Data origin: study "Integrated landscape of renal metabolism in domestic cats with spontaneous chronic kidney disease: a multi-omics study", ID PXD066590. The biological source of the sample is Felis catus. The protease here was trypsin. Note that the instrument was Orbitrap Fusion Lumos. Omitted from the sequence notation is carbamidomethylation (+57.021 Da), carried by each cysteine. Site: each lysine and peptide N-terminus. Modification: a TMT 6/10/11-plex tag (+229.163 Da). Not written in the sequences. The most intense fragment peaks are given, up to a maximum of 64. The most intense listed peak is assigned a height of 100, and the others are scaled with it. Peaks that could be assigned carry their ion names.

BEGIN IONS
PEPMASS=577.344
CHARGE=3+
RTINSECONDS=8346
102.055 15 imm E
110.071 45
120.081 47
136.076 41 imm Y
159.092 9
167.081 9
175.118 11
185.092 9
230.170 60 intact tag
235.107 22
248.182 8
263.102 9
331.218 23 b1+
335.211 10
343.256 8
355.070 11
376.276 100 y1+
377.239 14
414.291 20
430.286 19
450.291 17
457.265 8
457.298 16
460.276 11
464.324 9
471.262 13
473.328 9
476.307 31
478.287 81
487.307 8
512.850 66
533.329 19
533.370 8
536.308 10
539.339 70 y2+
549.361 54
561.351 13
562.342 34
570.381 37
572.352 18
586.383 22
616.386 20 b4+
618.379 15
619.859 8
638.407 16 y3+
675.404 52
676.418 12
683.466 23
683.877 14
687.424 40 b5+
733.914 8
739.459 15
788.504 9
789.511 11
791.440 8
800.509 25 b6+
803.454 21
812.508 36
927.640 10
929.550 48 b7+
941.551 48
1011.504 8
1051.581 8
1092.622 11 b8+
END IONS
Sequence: TIATALEYVYK
Estimated probability: 99%
Monoisotopic mass: 1729.0068 Da
Bond coverage: 8 of 10
Protein's organism: Felis catus
Precursor neutral mass: 1729.010 Da
Order taken from the database: I2-T4